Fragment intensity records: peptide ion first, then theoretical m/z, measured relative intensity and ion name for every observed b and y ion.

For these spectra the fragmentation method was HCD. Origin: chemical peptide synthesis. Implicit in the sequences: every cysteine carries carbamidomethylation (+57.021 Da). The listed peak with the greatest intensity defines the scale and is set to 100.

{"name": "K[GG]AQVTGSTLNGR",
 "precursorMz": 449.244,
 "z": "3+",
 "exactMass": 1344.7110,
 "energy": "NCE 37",
 "productMz": [175.119,232.140,314.182,321.682,346.183,442.241,459.267,541.309,560.315,642.357,647.347,699.378,704.369,805.416],
 "abundance": [51,17,36,6,100,99,87,35,54,11,29,7,76,28],
 "annotation": ["y1","y2","b2","b5^2+","y3","b3","y4","b4","y5","b5","y6","b6","y7","y8"]}

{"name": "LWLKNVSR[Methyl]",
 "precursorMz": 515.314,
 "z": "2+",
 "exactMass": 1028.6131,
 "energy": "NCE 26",
 "productMz": [189.135,276.167,300.171,309.190,365.732,375.235,413.255,458.772,489.278,617.373,730.457,754.461],
 "abundance": [6,5,72,2,29,5,10,58,38,54,100,1],
 "annotation": ["y1","y2","b2","y5^2+","y6^2+","y3","b3","y7^2+","y4","y5","y6","b6"]}

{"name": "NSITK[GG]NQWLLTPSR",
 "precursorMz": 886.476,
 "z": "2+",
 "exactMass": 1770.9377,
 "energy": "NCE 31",
 "productMz": [175.119,202.082,262.151,315.166,359.204,416.214,460.251,573.336,658.352,678.873,686.420,729.397,772.395,785.939,829.455,872.499,900.453,1000.557,1086.533,1114.600,1199.617,1312.701,1356.738,1413.749,1457.786,1570.870],
 "abundance": [8,17,2,18,100,12,66,35,7,6,33,12,7,4,15,37,4,21,3,59,6,5,24,7,38,3],
 "annotation": ["y1","b2","y2","b3","y3","b4","y4","y5","b5","y10^2+","y6","y11^2+","b6","y12^2+","y13^2+","y7","b7","y8","b8","y9","b9","b10","y10","b11","y11","y12"]}

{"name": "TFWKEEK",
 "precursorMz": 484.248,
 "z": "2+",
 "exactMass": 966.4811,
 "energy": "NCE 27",
 "productMz": [147.113,249.123,276.155,360.190,405.198,433.724,435.203,533.293,563.298,692.340,719.372,821.383,866.441],
 "abundance": [8,28,15,12,9,23,3,17,2,11,100,5,6],
 "annotation": ["y1","b2","y2","y5^2+","y3","y6^2+","b3","y4","b4","b5","y5","b6","y6"]}

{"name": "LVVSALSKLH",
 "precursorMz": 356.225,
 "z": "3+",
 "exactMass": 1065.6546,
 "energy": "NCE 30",
 "productMz": [156.077,213.160,242.648,269.161,299.190,312.228,334.708,378.224,397.256,427.758,484.288,597.372,668.409,755.441,854.509],
 "abundance": [92,37,2,51,23,2,21,47,24,13,100,58,49,98,6],
 "annotation": ["y1","b2","y4^2+","y2","y5^2+","b3","y6^2+","y7^2+","y3","y8^2+","y4","y5","y6","y7","y8"]}

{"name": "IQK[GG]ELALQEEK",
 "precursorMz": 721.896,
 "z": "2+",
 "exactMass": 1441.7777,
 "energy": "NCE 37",
 "productMz": [147.113,242.150,276.155,405.198,484.288,533.257,646.341,717.378,830.462,959.504,1201.642],
 "abundance": [63,68,46,63,39,77,100,87,89,79,85],
 "annotation": ["y1","b2","y2","y3","b3","y4","y5","y6","y7","y8","y9"]}

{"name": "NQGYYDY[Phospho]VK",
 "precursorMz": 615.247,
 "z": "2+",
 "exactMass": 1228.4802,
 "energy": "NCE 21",
 "productMz": [147.113,243.109,246.181,300.130,463.194,489.211,558.226,604.238,626.257,767.301,930.365,987.386,1083.382],
 "abundance": [3,51,2,11,8,5,12,11,2,34,16,100,2],
 "annotation": ["y1","b2","y2","b3","b4","y3","y8^2+","y4","b5","y5","y6","y7","b8"]}

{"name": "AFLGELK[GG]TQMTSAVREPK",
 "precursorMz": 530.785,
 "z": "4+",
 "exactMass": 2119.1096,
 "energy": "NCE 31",
 "productMz": [147.113,219.113,244.166,332.197,393.727,444.251,497.265,509.771,529.309,534.959,573.800,577.973,596.981,624.324,628.378,634.675,699.415,745.393,786.447,801.935,866.457,887.495,894.967,1018.535],
 "abundance": [24,100,62,11,7,17,12,37,14,35,32,17,75,95,15,74,18,70,41,58,26,33,66,18],
 "annotation": ["y1","b2","y2","b3","y7^2+","y8^2+","y12^3+","y9^2+","y4","y13^3+","y10^2+","y14^3+","y15^3+","y11^2+","y5","y16^3+","y6","y12^2+","y7","y13^2+","y14^2+","y8","y15^2+","y9"]}

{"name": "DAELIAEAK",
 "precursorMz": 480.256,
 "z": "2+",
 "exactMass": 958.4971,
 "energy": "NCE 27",
 "productMz": [147.113,187.071,218.150,266.160,316.114,322.703,347.193,387.224,418.230,429.198,531.314,542.282,644.398,773.440,844.477],
 "abundance": [6,98,32,7,82,2,16,1,80,24,97,3,100,74,1],
 "annotation": ["y1","b2","y2","y5^2+","b3","y6^2+","y3","y7^2+","y4","b4","y5","b5","y6","y7","y8"]}

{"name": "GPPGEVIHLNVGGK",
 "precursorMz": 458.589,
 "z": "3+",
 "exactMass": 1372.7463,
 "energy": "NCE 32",
 "productMz": [147.113,155.081,204.134,252.134,261.156,360.224,362.709,419.251,468.785,474.267,533.306,561.817,587.351,610.343,724.410,837.494,936.562,1065.605,1122.627],
 "abundance": [8,48,7,1,18,7,9,5,4,16,5,23,21,100,39,22,8,3,7],
 "annotation": ["y1","b2","y2","b3","y3","y4","y7^2+","y8^2+","y9^2+","y5","y10^2+","y11^2+","y6","y12^2+","y7","y8","y9","y10","y11"]}

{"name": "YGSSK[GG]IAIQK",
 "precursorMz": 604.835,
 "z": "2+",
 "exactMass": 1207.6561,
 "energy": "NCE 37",
 "productMz": [147.113,221.092,275.171,308.124,388.255,395.156,407.761,411.211,451.277,459.293,494.793,572.377,637.294,750.378,814.515,821.415,901.547,934.499,988.579,1045.600],
 "abundance": [55,79,55,18,46,3,5,1,10,100,6,69,14,12,16,17,17,5,17,24],
 "annotation": ["y1","b2","y2","b3","y3","b4","y6^2+","b7^2+","y7^2+","y4","y8^2+","y5","b5","b6","y6","b7","y7","b8","y8","y9"]}

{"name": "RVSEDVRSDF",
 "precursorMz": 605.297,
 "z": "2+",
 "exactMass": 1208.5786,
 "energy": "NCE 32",
 "productMz": [166.086,421.728,522.757,587.278,623.315,686.347,954.416,1053.485],
 "abundance": [5,11,63,100,79,5,11,5],
 "annotation": ["y1","b7^2+","b9^2+","b5","y5","b6","y8","y9"]}